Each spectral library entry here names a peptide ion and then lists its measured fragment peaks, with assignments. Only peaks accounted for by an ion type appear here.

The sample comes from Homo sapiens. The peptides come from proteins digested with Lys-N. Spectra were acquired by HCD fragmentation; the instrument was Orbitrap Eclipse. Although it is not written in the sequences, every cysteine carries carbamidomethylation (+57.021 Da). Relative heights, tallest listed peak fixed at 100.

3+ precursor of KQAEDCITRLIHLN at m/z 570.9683
    120.080 ; intensité 31 <b2-H2O^2>
    133.043 ; intensité 9 <Imm-C(cam)>
    133.060 ; intensité 31 <y1>
    229.118 ; intensité 17 <y2-NH3>
    239.149 ; intensité 14 <b2-H2O>
    240.133 ; intensité 14 <b2-NH3>
    246.144 ; intensité 31 <y2>
    251.149 ; intensité 18 <internal-IH>
    383.202 ; intensité 32 <y3>
    551.768 ; intensité 13 <b9^2>
    565.293 ; intensité 35 <prec-NH3^3>
    599.799 ; intensité 23 <b10-NH3^2>
    608.309 ; intensité 60 <b10^2>
    664.851 ; intensité 100 <b11^2>
    727.868 ; intensité 33 <y12^2>
    733.382 ; intensité 87 <b12^2>
    791.900 ; intensité 26 <y13^2>
    849.494 ; intensité 8 <y7-NH3>
    866.518 ; intensité 13 <y7>
    1328.691 ; intensité 15 <b11>
Reliability: high